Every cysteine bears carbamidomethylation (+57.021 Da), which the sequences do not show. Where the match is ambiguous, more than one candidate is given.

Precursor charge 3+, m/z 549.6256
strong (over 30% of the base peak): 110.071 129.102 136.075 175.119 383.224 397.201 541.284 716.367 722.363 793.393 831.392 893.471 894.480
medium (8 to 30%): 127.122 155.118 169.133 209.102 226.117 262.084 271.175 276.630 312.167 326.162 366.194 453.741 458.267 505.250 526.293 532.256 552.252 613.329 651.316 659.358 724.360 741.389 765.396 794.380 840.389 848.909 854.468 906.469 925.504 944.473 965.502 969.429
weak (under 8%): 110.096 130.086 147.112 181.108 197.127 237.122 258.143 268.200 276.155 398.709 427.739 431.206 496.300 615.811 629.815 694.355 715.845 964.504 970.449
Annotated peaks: 147.112 [y1+ +K]; 276.155 [y2+ +E]; 526.293 [y4+ +HI]; 613.329 [y5+ +S]; 741.389 [y6+ +Q]; 854.468 [y7+ +L]; 427.739 [y7++]; 925.504 [y8+ +A]; 552.252 [b4+]; 276.630 [b4++]; 651.316 [b5+ +V]; 326.162 [b5++]; 722.363 [b6+ +A]; 793.393 [b7+ +A]; 397.201 [b7++]; 906.469 [b8+ +L]; 453.741 [b8++]; 629.815 [b11++ +QSH]; 129.102 [y1-H2O+]; 130.086 [y1-NH3+]; 258.143 [y2-H2O+]; 724.360 [y6-NH3+]; 765.396 [a7+]; 110.071 [imm(H)]
Best candidate: HREEVAALQSHIEK
Confidence: 99%
Monoisotopic mass: 1645.8536 Da; Error: +0.8 ppm; Intensity explained: 38%; Backbone bonds with an ion: 10 of 13; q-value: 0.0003; Residues the ladder does not order: H1-E4

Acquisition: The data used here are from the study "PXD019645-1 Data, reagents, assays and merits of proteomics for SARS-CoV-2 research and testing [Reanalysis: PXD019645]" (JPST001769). Digested with trypsin. Recorded on Orbitrap Fusion Lumos.